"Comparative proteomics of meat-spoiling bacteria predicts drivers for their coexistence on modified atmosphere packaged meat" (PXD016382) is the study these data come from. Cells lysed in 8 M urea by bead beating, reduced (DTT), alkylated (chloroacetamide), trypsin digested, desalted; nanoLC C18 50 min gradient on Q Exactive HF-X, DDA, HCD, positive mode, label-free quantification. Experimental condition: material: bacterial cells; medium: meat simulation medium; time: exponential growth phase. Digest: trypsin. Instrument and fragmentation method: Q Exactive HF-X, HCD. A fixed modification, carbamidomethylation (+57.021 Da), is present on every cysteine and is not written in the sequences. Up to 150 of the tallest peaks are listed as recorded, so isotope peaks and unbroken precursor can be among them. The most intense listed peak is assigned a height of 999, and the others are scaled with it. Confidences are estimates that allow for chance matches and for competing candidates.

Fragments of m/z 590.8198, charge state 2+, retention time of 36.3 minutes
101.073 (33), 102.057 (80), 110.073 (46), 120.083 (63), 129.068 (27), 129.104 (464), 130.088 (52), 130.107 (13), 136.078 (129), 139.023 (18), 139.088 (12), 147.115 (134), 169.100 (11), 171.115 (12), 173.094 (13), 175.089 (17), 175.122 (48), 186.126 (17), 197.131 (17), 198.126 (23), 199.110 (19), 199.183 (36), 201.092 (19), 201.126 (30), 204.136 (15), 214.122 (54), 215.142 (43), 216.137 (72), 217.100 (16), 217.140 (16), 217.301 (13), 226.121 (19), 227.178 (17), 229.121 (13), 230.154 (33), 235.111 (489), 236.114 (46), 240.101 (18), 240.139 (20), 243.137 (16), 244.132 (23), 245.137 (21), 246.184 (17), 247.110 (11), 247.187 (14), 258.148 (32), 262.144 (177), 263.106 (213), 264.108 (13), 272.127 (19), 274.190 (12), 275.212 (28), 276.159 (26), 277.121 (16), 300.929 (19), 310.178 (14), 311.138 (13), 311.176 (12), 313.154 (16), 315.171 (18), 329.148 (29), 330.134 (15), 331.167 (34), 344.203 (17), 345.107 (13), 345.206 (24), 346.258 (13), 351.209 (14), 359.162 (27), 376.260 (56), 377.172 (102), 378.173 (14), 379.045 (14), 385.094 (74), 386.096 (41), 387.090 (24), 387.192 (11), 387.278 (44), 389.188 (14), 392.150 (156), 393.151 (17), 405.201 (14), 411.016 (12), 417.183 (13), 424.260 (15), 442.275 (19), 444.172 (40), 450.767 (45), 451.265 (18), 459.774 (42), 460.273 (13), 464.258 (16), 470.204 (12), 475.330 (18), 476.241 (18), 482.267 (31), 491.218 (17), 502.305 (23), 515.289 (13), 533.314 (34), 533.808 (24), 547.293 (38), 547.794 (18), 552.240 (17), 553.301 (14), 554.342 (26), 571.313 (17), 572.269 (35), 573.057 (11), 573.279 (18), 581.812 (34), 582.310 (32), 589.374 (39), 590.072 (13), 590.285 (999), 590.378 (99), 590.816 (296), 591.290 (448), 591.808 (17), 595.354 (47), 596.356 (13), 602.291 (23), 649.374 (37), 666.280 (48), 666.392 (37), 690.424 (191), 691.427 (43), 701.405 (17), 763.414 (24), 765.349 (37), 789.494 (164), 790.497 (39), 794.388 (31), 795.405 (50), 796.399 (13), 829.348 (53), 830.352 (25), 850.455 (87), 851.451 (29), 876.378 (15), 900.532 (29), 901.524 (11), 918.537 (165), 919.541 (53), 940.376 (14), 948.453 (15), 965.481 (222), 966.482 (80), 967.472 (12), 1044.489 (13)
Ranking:
1. DFEVTNVTKK | 0.99
Formula: C52H85N13O18; Mass error: +9.7 ppm; Share of listed intensity explained: 35%; Bond coverage: 7 of 9; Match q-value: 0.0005; Measured neutral mass: 1179.625 Da; Residues the ladder does not order: D1-F2, T5-N6
Fragment annotation: 102.057 [E immonium]; 120.083 [F immonium]; 129.104 [y1-H2O]; 130.088 [y1-NH3]; 130.107 [y1-H2O M+1]; 147.115 [y1]; 235.111 [a2]; 236.114 [a2 M+1]; 263.106 [b2]; 264.108 [b2 M+1]; 275.212 [y2]; 315.171 [int VTN]; 376.260 [y3]; 392.150 [b3]; 393.151 [b3 M+1]; 450.767 [y8-H2O²⁺]; 451.265 [y8-H2O²⁺ M+1]; 459.774 [y8²⁺]; 460.273 [y8²⁺ M+1]; 475.330 [y4]; 491.218 [b4]; 581.812 [p-H2O²⁺]; 582.310 [p-H2O²⁺ M+1]; 690.424 [y6]; 691.427 [y6 M+1]; 789.494 [y7]; 790.497 [y7 M+1]; 900.532 [y8-H2O]; 918.537 [y8]; 919.541 [y8 M+1]
Probably co-isolated: SKDSNFDIVR [z=2] - 175.122 [y1]; 216.137 [b2]; 274.190 [y2]; 331.167 [b3]; 387.278 [y3]; 502.305 [y4]; 649.374 [y5]; 850.455 [y7]; 965.481 [y8]